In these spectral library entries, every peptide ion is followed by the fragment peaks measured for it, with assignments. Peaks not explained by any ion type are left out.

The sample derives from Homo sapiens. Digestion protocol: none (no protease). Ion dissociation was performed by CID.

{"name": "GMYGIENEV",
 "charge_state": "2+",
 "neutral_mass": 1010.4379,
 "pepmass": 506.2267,
 "mz": [229.119, 244.093, 247.129, 352.133, 355.125, 361.172, 373.135, 409.154, 472.204, 473.189, 490.215, 522.239, 603.301, 651.282, 660.323, 765.325, 823.385, 894.368],
 "rel": [7, 4, 3, 5, 12, 15, 6, 4, 33, 6, 35, 100, 2, 22, 6, 3, 2, 17],
 "label": ["y2-H2O", "int. EN", "y2", "b3", "int. ENE-H2O", "y3", "int. ENE", "b4", "y4-H2O", "y4-NH3", "y4", "b5", "y5", "b6", "y6", "b7", "y7", "b8"]}
Conf.: 99%

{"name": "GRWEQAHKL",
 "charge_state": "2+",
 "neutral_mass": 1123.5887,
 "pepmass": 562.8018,
 "mz": [243.169, 260.196, 266.160, 397.255, 433.207, 488.250, 497.254, 529.250, 596.353, 657.311, 700.357, 728.348, 865.407, 911.477],
 "rel": [2, 7, 4, 2, 13, 2, 100, 7, 2, 3, 3, 14, 39, 2],
 "label": ["y2-NH3", "y2", "int. HK", "y3", "b7 2+", "b8-H2O 2+", "b8 2+", "b4", "y5", "b5", "a6", "b6", "b7", "y7"]}
Conf.: 99%

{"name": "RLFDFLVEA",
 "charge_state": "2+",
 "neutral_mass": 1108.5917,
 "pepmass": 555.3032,
 "mz": [201.087, 219.098, 229.118, 318.165, 342.203, 396.725, 431.250, 446.258, 501.774, 510.780, 679.359, 792.441, 891.509, 1020.557],
 "rel": [24, 9, 5, 5, 2, 2, 2, 32, 5, 100, 4, 27, 92, 2],
 "label": ["y2-H2O", "y2", "int. VE", "y3", "int. LVE", "b6 2+", "y4", "b7 2+", "b8-H2O 2+", "b8 2+", "b5", "b6", "b7", "b8"]}
Conf.: 99%